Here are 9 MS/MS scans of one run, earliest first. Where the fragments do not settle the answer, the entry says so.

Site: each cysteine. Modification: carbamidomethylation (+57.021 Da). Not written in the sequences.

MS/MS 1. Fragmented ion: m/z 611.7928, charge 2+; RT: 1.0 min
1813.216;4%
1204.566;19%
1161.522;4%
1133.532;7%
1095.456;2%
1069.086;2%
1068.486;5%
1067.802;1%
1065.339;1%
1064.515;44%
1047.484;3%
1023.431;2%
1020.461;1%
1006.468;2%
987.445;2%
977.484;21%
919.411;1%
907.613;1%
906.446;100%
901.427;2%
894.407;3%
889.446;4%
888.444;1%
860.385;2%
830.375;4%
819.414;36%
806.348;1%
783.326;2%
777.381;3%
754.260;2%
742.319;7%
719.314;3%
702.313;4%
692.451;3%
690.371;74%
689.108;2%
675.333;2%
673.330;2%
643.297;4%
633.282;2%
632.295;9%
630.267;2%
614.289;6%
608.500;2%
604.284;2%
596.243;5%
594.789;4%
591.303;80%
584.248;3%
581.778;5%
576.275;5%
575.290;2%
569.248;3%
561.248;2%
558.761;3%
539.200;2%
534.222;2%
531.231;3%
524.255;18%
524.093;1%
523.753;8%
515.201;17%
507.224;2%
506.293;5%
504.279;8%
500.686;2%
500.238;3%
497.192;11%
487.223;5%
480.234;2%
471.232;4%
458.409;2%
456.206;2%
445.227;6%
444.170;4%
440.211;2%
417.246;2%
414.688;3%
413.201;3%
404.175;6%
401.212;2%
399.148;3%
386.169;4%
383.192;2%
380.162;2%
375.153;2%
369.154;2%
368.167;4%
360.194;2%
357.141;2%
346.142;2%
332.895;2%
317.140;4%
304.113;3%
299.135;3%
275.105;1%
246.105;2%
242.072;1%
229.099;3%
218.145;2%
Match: ASSASEVSSAQAK, probability 0.99
PTMs: none
Fragment ions:
- y2, 218.145
- b3, 246.105
- b4-H2O, 299.135
- b4, 317.140
- b5-H2O, 386.169
- y8-H2O^2, 401.212
- b5, 404.175
- y4, 417.246
- y10-H2O^2, 480.234
- y5, 504.279
- b6-H2O, 515.201
- y11-H2O^2, 523.753
- y11-NH3^2, 524.255
- y12^2, 576.275
- y6, 591.303
- y7, 690.371
- b8, 719.314
- b9, 806.348
- y8, 819.414
- y9-H2O, 888.444
- y9, 906.446
- y10, 977.484
- b11-H2O, 987.445
- y11-NH3, 1047.484
- y11, 1064.515
- y12-H2O, 1133.532

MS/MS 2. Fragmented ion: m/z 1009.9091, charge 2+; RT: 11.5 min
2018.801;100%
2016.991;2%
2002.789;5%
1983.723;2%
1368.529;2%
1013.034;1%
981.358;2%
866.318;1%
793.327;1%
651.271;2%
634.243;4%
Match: GASGYNTPQYNNNECSDK, probability 0.60
Fragment ions:
- b7-NH3, 634.243
- b7, 651.271
- y7, 866.318
- y11, 1368.529

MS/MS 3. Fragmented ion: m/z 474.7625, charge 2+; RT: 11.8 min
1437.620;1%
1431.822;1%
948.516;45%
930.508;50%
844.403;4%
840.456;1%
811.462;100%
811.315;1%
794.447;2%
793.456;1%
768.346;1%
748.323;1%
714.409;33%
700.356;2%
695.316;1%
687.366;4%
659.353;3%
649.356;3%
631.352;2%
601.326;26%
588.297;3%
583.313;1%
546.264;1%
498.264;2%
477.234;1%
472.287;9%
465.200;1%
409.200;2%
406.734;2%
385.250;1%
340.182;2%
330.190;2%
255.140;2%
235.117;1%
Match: HPLESLPR, probability 0.99
PTMs: none
Fragment ions:
- b2, 235.117
- y2-NH3, 255.140
- b3-H2O, 330.190
- int(PLE), 340.182
- y3, 385.250
- y4, 472.287
- b5-H2O, 546.264
- y5-H2O, 583.313
- y5, 601.326
- y6, 714.409
- y7-H2O, 793.456
- y7, 811.462
- precursor, 948.516

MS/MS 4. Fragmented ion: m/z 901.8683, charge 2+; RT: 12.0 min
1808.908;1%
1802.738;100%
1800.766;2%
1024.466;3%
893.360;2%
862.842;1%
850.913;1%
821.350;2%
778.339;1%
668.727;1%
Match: YDAEYEEHEAQYQK, probability 0.60
Fragment ions:
- precursor-NH3^2, 893.360

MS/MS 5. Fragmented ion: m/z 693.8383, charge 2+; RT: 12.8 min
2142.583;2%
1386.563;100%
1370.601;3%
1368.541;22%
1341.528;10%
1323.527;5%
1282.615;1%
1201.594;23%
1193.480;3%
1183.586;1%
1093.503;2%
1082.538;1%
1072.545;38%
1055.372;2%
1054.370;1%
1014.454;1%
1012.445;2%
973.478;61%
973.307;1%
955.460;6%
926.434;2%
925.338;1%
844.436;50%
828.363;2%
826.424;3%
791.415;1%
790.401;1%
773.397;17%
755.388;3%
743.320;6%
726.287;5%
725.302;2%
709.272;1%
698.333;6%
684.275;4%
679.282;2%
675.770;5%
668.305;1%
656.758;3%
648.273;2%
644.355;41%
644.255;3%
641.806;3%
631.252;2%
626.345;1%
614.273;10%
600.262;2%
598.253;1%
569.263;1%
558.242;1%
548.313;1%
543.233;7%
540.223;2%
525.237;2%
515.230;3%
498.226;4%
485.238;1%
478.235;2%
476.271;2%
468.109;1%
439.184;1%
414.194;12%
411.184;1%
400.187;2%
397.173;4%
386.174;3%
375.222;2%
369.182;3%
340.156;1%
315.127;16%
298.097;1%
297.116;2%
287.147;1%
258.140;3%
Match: NAEVEAEPATVEK, probability 0.99
PTMs: none
Fragment ions:
- y2-H2O, 258.140
- b3-H2O, 297.116
- b3-NH3, 298.097
- b3, 315.127
- y3, 375.222
- b4-NH3, 397.173
- b4, 414.194
- y4, 476.271
- y9-H2O^2, 478.235
- b5, 543.233
- b6, 614.273
- y6-H2O, 626.345
- y6, 644.355
- b7-H2O, 725.302
- b7-NH3, 726.287
- b7, 743.320
- y7-H2O, 755.388
- y7, 773.397
- y8-H2O, 826.424
- y8, 844.436
- y9-H2O, 955.460
- y9, 973.478
- b10, 1012.445
- y10, 1072.545
- b11-H2O, 1093.503
- y11-H2O, 1183.586
- y11, 1201.594

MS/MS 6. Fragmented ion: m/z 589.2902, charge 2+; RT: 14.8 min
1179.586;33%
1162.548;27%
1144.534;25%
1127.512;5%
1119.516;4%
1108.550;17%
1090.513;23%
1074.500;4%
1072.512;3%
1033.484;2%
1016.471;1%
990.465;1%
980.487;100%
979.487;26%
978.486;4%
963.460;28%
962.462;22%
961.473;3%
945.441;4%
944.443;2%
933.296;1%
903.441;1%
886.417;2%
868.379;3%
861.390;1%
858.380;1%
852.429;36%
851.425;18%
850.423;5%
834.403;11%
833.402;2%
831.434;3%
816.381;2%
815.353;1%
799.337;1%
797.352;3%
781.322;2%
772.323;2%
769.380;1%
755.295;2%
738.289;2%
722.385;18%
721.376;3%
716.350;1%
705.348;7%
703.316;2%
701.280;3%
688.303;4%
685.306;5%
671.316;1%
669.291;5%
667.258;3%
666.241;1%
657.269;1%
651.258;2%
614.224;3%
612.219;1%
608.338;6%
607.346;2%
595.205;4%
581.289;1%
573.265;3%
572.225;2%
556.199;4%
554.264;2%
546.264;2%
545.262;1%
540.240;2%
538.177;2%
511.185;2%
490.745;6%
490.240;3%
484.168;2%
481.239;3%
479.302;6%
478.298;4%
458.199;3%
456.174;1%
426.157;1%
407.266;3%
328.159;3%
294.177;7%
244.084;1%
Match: AQQENEALFK, probability 0.90
PTMs: none
Fragment ions:
- y2, 294.177
- b3, 328.159
- y3, 407.266
- y4, 478.298
- y8-NH3^2, 481.239
- y9-NH3^2, 545.262
- y5, 607.346
- y6, 721.376
- y7-NH3, 833.402
- y7, 850.423
- y8-NH3, 961.473
- y8, 978.486

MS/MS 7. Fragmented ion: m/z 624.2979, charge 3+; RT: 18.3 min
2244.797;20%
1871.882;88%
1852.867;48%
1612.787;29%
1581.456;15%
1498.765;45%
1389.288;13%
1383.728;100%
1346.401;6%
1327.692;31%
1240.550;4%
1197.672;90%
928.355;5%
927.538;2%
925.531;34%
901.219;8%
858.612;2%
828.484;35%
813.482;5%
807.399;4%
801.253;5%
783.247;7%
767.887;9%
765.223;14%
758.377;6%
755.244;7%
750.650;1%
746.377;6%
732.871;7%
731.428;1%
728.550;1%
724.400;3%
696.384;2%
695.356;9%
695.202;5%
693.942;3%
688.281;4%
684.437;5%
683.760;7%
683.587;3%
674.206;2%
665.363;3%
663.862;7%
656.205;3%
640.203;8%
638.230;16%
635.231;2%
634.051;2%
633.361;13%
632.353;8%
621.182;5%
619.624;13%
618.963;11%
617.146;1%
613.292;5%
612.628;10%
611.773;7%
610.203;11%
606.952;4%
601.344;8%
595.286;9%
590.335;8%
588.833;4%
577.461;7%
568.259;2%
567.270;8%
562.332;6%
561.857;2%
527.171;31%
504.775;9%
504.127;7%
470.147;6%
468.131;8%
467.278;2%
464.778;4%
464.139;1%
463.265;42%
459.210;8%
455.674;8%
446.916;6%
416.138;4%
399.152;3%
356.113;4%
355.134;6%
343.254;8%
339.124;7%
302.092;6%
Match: EENDGEGSKPPVASDVLK, probability 0.99
PTMs: none
Fragment ions:
- b3-NH3, 356.113
- int(ENDG), 416.138
- y9^2, 463.265
- b4-H2O, 470.147
- b5-H2O, 527.171
- y11-NH3^2, 562.332
- int(PPVASD), 567.270
- y12-H2O^2, 590.335
- b12-NH3^2, 611.773
- y6, 632.353
- b6-H2O, 656.205
- y13^2, 663.862
- y7, 731.428
- b8-NH3, 801.253
- y8, 828.484
- y9, 925.531
- b9-H2O, 928.355
- y12, 1197.672
- y14, 1383.728
- y15, 1498.765
- y16, 1612.787

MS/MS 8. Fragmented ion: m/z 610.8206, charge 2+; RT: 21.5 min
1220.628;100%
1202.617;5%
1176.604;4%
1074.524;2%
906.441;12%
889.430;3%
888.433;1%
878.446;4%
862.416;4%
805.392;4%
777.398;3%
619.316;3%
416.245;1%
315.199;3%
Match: RDYLAWTPAK, probability 0.90
PTMs: none
Fragment ions:
- y3, 315.199
- y4, 416.245
- b5, 619.316
- a6, 777.398
- b6, 805.392
- a7, 878.446
- b7-H2O, 888.433
- b7, 906.441
- b9, 1074.524
- precursor, 1220.628

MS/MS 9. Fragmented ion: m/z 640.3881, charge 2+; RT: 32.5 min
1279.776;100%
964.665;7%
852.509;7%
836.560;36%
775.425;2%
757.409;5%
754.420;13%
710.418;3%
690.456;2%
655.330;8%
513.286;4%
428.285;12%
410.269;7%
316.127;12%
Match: (ac)-AAMKPIVVPALK, probability 0.90
PTMs: acetylation on the N-terminus
Fragment ions:
- b3, 316.127
- y8-NH3^2, 410.269
- y4, 428.285
- y8, 836.560
- b8, 852.509
- y9, 964.665
- precursor, 1279.776

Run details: Biological source: Periconia digitata. Recorded for this sample: strain: Y3 (CNCM I-4278); material: mycelium. Enzyme used for proteolysis: trypsin. Data were collected on timsTOF Pro.